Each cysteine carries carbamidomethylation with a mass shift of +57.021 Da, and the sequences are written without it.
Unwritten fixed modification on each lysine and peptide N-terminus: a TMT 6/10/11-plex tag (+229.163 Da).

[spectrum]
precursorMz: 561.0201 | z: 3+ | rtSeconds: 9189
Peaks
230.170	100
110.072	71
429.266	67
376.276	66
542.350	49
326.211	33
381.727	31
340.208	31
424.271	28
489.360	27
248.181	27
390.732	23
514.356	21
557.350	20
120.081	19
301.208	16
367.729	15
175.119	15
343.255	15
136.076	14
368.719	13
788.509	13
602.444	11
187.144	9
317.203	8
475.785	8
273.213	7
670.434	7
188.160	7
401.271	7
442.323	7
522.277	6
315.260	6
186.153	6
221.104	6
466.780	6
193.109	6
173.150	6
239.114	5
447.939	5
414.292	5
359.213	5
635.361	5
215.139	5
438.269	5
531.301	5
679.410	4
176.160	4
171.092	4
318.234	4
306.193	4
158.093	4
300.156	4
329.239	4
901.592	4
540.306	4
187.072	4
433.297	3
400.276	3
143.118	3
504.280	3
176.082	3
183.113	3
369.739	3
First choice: AQIHTLGELLK (confidence 99%)
PTMs: only the fixed ones | Theoretical neutral mass: 1680.0340 Da | Bonds covered: 10 of 10 | Protein: DNA-directed RNA polymerase subunit alpha (rpoA, Q4G347) | Taxon: Emiliania huxleyi | Neutral mass: 1680.038 Da
Ion assignments: imm. H 110.072; internal GE 187.072; internal TL-CO 187.144; internal TL 215.139; internal HT-H2O 221.104; intact tag 230.170; internal HT 239.114; a1 273.213; internal LGE 300.156; b1 301.208; b4++ 340.208; y1 376.276; b5-H2O++ 381.727; b5++ 390.732; a2 401.271; b2 429.266; b6-H2O++ 438.269; b7-H2O++ 466.780; b7++ 475.785; y2 489.360; a3 514.356; b8-H2O++ 531.301; b8++ 540.306; b3 542.350; y3 602.444; b4 679.410; y5 788.509; y6 901.592

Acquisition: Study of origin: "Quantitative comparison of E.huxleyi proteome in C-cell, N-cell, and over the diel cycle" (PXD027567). The sample was prepared from Emiliania huxleyi. Proteolytic enzyme: trypsin. The fragmentation method was HCD, and the measurements were made on Q Exactive HF.